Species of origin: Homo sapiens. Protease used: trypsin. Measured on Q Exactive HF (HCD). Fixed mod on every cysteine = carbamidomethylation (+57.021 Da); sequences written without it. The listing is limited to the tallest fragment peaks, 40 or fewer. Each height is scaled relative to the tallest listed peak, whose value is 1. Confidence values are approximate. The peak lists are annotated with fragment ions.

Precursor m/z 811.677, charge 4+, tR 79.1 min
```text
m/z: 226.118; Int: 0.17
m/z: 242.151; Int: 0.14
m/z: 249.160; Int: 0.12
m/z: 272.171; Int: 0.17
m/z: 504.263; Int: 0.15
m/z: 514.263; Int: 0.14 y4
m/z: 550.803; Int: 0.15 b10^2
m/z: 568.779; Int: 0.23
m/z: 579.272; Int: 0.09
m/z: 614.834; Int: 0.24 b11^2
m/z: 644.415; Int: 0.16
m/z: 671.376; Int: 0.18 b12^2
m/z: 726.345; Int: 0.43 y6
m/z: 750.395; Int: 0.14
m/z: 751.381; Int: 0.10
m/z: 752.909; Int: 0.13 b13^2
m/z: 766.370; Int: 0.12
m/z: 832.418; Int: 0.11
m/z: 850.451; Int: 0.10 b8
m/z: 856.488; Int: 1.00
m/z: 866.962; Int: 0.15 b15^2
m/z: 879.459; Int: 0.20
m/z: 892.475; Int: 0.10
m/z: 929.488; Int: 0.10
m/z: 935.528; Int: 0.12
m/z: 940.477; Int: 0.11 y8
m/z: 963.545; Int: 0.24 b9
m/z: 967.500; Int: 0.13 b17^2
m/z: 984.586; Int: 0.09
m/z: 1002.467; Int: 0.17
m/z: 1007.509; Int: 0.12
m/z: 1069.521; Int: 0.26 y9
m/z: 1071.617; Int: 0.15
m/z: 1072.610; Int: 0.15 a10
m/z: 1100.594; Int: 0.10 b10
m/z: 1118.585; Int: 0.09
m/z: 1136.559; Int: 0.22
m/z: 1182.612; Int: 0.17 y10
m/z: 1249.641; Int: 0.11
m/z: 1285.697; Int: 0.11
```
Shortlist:
  MPPRVPTAIHQLYLDSNKIETIPN(+0.98)GYFK	0.90
Modified residues: deamidation on N24
Formula: C149H231N37O42S
Calculated mass: 3242.6798 Da
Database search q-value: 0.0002
Neutral mass: 3242.679 Da
Order not shown by the fragments: M1-A8, L14-D15, S16-N17, T21-I22, P23-N24, G25-K28